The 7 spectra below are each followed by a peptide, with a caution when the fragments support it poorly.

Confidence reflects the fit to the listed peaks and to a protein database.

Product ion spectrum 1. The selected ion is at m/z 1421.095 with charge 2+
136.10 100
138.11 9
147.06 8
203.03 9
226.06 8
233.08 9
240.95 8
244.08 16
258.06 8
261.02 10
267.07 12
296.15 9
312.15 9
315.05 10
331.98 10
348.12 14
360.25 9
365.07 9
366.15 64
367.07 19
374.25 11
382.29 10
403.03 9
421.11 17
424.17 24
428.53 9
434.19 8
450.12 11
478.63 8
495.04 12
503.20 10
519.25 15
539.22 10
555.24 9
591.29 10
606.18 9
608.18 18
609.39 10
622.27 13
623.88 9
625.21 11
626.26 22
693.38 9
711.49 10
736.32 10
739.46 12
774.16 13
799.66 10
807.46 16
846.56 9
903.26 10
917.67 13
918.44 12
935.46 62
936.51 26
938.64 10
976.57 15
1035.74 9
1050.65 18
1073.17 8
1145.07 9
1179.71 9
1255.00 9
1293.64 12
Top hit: SDYMEIQEGVNNS[+79.9663]NEDFREENLK at M+1, 0.98
Elemental formula: C114H175N32O49PS; Matched intensity: 46%; Organism: Mus musculus
Matched peaks: y1 +K = 147.06 | y3 +NL = 374.25 | y4 +E = 503.20 | y7 +FRE = 935.46 | y8 +D = 1050.65 | y9 +E = 1179.71 | y10 +N = 1293.64 | b2 +SD = 203.03 | b3 +Y = 366.15 | b5 +ME = 626.26 | b6 +I = 739.46 | y16-H3PO4²⁺ = 938.64 | b3-H2O = 348.12 | b5-H2O = 608.18 | Y immonium = 136.10 | b3 13C = 367.07 | y7 13C = 936.51

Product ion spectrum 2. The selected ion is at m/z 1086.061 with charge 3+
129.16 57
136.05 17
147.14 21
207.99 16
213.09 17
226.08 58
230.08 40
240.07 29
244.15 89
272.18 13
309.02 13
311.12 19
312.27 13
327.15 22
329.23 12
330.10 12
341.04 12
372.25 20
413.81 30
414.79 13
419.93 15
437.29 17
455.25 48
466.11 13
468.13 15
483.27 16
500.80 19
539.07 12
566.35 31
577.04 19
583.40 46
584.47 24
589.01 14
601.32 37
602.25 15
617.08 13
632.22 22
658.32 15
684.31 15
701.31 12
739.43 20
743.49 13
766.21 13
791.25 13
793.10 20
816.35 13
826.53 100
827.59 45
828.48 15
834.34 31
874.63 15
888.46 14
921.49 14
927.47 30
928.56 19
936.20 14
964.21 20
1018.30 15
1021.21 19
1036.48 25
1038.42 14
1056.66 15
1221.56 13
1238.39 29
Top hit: no confident match

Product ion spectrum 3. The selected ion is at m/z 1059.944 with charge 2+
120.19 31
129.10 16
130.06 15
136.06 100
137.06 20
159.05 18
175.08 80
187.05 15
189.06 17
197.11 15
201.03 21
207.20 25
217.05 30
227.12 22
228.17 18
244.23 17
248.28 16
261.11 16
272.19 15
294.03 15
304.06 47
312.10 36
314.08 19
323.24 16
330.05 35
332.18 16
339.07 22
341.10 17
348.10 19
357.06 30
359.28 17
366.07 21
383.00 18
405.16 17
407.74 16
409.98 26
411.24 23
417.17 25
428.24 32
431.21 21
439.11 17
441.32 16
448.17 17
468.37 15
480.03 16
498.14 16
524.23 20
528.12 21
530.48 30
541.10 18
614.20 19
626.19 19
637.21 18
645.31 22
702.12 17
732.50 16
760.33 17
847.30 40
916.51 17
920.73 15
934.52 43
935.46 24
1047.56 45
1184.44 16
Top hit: [-17.0265]-QLSFS[+79.9663]EDSDLSSDDILER, 0.60; else [-17.0265]-QLSFSEDS[+79.9663]DLSSDDILER, 0.20; else [-17.0265]-QLS[+79.9663]FSEDSDLSSDDILER, 0.15
Same sequence; the site is what is uncertain.
Organism: Mus musculus
Matched peaks for the first candidate: y1 +R = 175.08 | y2 +E = 304.06 | y3 +L = 417.17 | y4 +I = 530.48 | y5 +D = 645.31 | y6 +D = 760.33 | y7 +S = 847.30 | y8 +S = 934.52 | y9 +L = 1047.56 | y9²⁺ = 524.23 | b3 +[-17.0265]-QLS = 312.10 | b5 +FS[+79.9663] = 626.19 | b2-H2O = 207.20 | b3-H2O = 294.03 | b4-H2O = 441.32 | b5-H3PO4 = 528.12 | a2 = 197.11 | a4 = 431.21 | F immonium = 120.19 | y8 13C = 935.46

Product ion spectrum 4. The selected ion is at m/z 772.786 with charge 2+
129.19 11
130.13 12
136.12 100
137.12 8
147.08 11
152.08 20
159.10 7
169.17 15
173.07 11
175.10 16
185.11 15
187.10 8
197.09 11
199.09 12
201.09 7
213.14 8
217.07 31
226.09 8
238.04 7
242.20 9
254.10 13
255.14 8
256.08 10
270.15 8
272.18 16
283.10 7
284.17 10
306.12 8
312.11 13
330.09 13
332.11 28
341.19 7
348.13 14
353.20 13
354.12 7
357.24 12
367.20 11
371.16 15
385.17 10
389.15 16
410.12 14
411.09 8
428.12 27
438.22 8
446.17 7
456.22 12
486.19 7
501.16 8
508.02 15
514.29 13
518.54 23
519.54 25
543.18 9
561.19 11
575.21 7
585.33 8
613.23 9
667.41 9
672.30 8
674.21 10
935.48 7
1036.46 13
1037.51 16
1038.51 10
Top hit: no confident match

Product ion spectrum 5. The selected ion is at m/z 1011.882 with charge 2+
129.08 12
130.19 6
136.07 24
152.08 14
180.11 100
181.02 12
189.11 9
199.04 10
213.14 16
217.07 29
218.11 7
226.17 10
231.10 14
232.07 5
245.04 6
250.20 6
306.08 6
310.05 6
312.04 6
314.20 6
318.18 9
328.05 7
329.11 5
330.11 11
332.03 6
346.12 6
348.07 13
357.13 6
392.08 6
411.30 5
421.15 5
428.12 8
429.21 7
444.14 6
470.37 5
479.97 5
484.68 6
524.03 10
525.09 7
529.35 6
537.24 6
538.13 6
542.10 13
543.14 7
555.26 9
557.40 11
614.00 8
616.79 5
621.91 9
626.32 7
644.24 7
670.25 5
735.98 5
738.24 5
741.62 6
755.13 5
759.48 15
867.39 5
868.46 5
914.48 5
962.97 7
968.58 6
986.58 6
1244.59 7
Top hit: no peptide assigned

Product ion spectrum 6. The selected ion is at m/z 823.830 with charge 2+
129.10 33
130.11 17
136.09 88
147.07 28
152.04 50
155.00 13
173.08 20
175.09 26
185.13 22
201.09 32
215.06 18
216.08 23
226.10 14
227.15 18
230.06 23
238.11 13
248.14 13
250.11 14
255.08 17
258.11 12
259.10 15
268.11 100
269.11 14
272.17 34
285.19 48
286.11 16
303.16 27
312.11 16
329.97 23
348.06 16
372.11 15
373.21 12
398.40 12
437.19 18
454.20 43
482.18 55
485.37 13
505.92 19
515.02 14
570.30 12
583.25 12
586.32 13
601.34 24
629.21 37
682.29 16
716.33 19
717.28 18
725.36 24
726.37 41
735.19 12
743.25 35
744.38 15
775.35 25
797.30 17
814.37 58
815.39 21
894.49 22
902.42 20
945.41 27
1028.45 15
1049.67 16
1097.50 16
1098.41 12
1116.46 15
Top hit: DNDHFNAMTSLSS[+79.9663]K, 0.65; else DNDHFNAMTSLS[+79.9663]SK, 0.25
Same sequence; the site is what is uncertain.
Organism: Mus musculus
Matched peaks for the first candidate: y1 +K = 147.07 | y5 = 601.34 | b2 +DN = 230.06 | b4 +DH = 482.18 | b5 +F = 629.21 | b6 +N = 743.25 | b7 +A = 814.37 | b8 +M = 945.41 | y1-H2O = 129.10 | y2-H3PO4 = 216.08 | y3-H3PO4 = 303.16 | b6-H2O = 725.36 | b7-NH3 = 797.30 | b9-H2O = 1028.45 | b10-NH3 = 1116.46 | a4 = 454.20 | y5-H2O or y10²⁺ = 583.25 | b6 13C = 744.38 | b7 13C = 815.39

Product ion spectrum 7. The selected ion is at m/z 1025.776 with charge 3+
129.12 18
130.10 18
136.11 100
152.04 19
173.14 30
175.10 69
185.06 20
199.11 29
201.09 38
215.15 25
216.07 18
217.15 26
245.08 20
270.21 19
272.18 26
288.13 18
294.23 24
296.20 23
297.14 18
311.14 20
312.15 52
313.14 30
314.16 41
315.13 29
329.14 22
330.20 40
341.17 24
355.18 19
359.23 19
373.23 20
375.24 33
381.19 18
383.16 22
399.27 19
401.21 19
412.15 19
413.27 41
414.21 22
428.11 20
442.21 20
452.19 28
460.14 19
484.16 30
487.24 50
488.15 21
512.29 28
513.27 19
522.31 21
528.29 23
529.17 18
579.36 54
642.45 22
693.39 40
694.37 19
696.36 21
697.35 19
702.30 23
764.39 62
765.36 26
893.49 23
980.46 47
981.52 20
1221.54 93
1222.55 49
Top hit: not identified

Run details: The sample was prepared from Mus musculus. MS/MS acquired on Orbitrap Fusion Lumos. Fragment m/z values are accurate only to about 0.5.